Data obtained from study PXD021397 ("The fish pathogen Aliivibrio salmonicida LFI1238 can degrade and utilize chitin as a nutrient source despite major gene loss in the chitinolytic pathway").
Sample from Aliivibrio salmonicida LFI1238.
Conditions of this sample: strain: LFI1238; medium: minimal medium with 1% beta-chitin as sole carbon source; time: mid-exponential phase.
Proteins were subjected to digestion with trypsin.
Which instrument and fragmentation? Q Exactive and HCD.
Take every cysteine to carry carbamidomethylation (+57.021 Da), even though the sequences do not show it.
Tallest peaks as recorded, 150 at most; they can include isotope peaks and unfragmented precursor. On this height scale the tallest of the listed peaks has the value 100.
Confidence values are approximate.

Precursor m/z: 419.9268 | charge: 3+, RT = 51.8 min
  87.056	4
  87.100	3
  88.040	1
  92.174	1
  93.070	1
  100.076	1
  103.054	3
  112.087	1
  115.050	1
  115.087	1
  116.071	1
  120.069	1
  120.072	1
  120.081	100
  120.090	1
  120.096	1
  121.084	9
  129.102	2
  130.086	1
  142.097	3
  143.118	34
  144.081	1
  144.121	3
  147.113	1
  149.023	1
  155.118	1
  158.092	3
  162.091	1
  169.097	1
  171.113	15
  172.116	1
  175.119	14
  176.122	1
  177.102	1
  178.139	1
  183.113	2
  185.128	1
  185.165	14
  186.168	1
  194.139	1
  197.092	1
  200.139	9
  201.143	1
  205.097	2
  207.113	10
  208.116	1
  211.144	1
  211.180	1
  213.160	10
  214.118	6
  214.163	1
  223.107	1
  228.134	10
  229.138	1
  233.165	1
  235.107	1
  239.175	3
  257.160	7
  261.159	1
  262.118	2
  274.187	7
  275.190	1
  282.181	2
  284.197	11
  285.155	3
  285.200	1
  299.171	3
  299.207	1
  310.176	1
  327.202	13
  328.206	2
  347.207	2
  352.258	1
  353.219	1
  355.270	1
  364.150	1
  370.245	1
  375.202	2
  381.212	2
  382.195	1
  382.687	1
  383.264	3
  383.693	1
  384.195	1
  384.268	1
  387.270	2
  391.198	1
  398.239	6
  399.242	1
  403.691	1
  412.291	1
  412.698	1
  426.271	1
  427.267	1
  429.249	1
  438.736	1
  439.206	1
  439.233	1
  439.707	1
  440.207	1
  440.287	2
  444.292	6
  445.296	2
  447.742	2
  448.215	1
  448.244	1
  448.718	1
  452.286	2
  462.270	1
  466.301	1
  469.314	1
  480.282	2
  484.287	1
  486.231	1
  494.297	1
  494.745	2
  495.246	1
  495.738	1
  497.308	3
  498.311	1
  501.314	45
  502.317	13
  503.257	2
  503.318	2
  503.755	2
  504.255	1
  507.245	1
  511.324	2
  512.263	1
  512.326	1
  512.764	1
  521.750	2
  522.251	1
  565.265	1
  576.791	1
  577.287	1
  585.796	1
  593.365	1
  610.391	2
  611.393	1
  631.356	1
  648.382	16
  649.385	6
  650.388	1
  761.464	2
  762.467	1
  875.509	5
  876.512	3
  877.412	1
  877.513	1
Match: AVLVNIFGGIVR
Match confidence: very strong
Molecular formula: C59H100N16O14 | Mass error: -1.5 ppm | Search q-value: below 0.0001 | Protein match: Succinate--CoA ligase [ADP-forming] subunit beta (sucC, B6EHV6) | Location: 313-324 | Neutral mass: 1256.759 Da | Residues the ladder does not order: A1-V2
Fragment matches: y1 (175.119); y2 (274.187); y3 (387.270); y3++ (194.139); y4 (444.292); y5 (501.314); y6 (648.382); y7 (761.464); y8 (875.509); b2 (171.113); b3 (284.197); b4 (383.264); b5 (497.308); b6 (610.391); y1-NH3 (158.092); y2-NH3 (257.160); y3-NH3 (370.245); y4-NH3 (427.267); y5-NH3 (484.287); y6-NH3 (631.356); b5-NH3 (480.282); b6-NH3 (593.365); a2 (143.118); a4 (355.270); a5 (469.314); int. GG (115.050); int. FG-CO (177.102); int. VL-CO (185.165); int. NI-CO (200.139); int. FG (205.097); int. VL (213.160); int. VN (214.118); int. NI (228.134); int. IF-CO (233.165); int. IF (261.159); int. FGG (262.118); int. LVN (327.202); int. NIF (375.202); int. VLVN (426.271); int. LVNI (440.287); immonium N (87.056); immonium R-NH3 (112.087); immonium F (120.081); immonium F iso1 (121.084); a2 iso1 (144.121); b2 iso1 (172.116); y1 iso1 (176.122); int. VL-CO iso1 (186.168); int. NI-CO iso1 (201.143); int. VL iso1 (214.163); int. NI iso1 (229.138); y2 iso1 (275.190); b3 iso1 (285.200); int. LVN iso1 (328.206); b4 iso1 (384.268); y4 iso1 (445.296); b5 iso1 (498.311); y5 iso1 (502.317); y5 iso2 (503.318); b6 iso1 (611.393); y6 iso1 (649.385); y6 iso2 (650.388); y7 iso1 (762.467); y8 iso1 (876.512); y8 iso2 (877.513)